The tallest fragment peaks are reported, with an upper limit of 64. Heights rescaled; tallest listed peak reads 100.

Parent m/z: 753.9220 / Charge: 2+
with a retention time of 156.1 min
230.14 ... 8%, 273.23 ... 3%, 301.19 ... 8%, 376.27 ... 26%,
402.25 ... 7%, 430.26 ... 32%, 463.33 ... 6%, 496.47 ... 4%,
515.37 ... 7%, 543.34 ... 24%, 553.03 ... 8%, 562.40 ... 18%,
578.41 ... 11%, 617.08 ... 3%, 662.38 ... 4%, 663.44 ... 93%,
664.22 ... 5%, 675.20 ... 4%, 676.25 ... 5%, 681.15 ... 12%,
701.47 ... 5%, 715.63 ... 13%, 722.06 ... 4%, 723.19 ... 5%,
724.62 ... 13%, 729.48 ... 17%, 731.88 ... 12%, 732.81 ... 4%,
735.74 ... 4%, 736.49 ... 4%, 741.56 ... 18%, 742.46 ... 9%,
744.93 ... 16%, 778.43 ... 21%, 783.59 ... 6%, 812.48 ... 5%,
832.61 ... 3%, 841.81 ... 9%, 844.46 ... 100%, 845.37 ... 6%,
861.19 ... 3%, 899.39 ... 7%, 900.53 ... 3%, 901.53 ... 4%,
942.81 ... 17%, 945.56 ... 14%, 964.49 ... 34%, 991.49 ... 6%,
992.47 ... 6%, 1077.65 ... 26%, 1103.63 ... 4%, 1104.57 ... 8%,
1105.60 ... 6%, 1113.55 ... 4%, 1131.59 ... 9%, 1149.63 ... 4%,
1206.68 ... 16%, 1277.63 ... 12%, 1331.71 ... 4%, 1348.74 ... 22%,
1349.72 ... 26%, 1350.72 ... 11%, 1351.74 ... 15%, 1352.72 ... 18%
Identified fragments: 273.23 -> a1 | 301.19 -> b1 | 376.27 -> y1 | 402.25 -> a2 | 430.26 -> b2 | 515.37 -> a3 | 543.34 -> b3 | 562.40 -> y2 | 663.44 -> y3 | 701.47 -> a4 | 729.48 -> b4 | 744.93 -> prec-H2O^2+ | 778.43 -> y4 | 844.46 -> b5 | 845.37 -> b5 isotope | 945.56 -> b6 | 964.49 -> y5 | 1077.65 -> y6 | 1103.63 -> a7 | 1113.55 -> b7-H2O | 1131.59 -> b7 | 1206.68 -> y7
Ranked matches:
* (tmt)-AELWDTWK(tmt)	0.99
Monoisotopic mass: 1505.8284 Da
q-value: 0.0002
Protein match: Nucleolar complex protein 4 homolog (NOC4L, Q9BVI4)
Protein positions: 234-241
Organism: Homo sapiens
Precursor neutral mass: 1505.829 Da
Order taken from the database: none

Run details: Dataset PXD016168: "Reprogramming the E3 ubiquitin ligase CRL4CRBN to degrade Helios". In terms of species, the sample is from Homo sapiens. Digestion was done with trypsin. The fragmentation method was CID, and the measurements were made on Orbitrap Fusion Lumos. Fragment masses are of low resolution, good to about 0.5 m/z.